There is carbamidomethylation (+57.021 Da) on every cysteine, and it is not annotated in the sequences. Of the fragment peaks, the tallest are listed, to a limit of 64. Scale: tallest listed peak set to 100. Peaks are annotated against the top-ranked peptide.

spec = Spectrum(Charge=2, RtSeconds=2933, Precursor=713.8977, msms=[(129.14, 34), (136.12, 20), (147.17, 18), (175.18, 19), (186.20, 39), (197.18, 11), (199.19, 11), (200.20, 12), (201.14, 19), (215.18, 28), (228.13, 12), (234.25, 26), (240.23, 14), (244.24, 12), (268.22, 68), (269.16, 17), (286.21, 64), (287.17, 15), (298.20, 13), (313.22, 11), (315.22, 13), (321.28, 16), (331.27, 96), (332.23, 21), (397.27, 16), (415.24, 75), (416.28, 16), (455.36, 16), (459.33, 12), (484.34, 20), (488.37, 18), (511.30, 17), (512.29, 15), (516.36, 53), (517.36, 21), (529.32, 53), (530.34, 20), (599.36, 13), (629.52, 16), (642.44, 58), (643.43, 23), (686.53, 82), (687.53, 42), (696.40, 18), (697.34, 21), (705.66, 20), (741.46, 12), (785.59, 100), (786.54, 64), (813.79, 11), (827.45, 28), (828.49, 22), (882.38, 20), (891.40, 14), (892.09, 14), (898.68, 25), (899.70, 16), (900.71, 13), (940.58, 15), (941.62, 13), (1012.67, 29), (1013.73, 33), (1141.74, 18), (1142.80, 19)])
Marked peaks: y1-H2O (129.14), y1 (147.17), b2-H2O (197.18), b2 (215.18), y2 (234.25), b3-H2O (268.22), b3 (286.21), y3-H2O (313.22), y3 (331.27), b4-H2O (397.27), b4 (415.24), b4 isotope (416.28), y4 (459.33), b5-H2O (511.30), y5 (516.36), y5 isotope (517.36), b5 (529.32), b5 isotope (530.34), y6 (629.52), b6 (642.44), b6 isotope (643.43), y7 (686.53), y7 isotope (687.53), b7 (741.46), y8 (785.59), y8 isotope (786.54), y9 (898.68), y9 isotope (899.70), a10 (940.58), y10 (1012.67), y11 (1141.74)
Best candidate: (+27.99)-VSAENIVGIGKPSK
Estimated probability: 85%
Calculated monoisotopic mass: 1425.7827 Da | Mass error: -1.3 ppm | Matched intensity: 66% | Bond coverage: 12 of 13 | Species: Homo sapiens | Order not shown by the fragments: V1-S2

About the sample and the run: Species: Homo sapiens. Protease: trypsin. The fragmentation method was HCD, and the measurements were made on Orbitrap Fusion Lumos. Low-resolution MS/MS; allow 0.5 m/z on fragment masses.